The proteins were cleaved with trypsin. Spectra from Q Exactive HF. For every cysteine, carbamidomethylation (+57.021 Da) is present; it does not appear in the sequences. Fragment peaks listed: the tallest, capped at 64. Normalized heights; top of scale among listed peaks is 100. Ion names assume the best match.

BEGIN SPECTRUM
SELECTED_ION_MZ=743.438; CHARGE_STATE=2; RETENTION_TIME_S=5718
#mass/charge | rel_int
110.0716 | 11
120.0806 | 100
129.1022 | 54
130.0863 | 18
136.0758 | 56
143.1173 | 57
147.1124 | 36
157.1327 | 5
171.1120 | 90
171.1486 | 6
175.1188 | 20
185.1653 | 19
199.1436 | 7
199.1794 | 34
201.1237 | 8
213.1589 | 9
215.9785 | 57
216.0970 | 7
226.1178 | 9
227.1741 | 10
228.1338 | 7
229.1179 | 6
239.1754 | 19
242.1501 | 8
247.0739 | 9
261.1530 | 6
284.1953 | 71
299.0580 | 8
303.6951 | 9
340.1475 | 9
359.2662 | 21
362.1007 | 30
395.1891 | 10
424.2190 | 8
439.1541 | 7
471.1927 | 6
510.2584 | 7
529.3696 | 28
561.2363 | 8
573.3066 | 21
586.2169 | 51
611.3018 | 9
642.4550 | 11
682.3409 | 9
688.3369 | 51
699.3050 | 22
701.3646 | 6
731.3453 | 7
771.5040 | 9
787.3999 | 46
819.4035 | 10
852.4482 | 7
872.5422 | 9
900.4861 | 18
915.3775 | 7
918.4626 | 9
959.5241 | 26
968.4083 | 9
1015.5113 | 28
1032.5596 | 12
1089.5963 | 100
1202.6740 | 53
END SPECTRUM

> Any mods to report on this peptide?
None to report.

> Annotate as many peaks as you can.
[(147.11, "y1"), (359.27, "y3"), (529.37, "y5"), (642.46, "y6"), (771.50, "y7"), (872.54, "y8"), (1032.56, "y9"), (1089.60, "y10"), (1202.67, "y11"), (171.11, "b2"), (284.20, "b3"), (129.10, "y1-H2O"), (130.09, "y1-NH3"), (143.12, "a2")]

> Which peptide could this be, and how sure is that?
AVILGCTEIGLLVK [secure, 99%]

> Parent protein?
Aspartate/glutamate racemase family protein (IGS65_007930, A0AAX1K5C6), residues 191 to 204.

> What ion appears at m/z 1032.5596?
The peak at m/z 1032.5596 is the ion y9, which here means the last 9 residues (CTEIGLLVK), charge 1+.

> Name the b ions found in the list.
b2 and b3.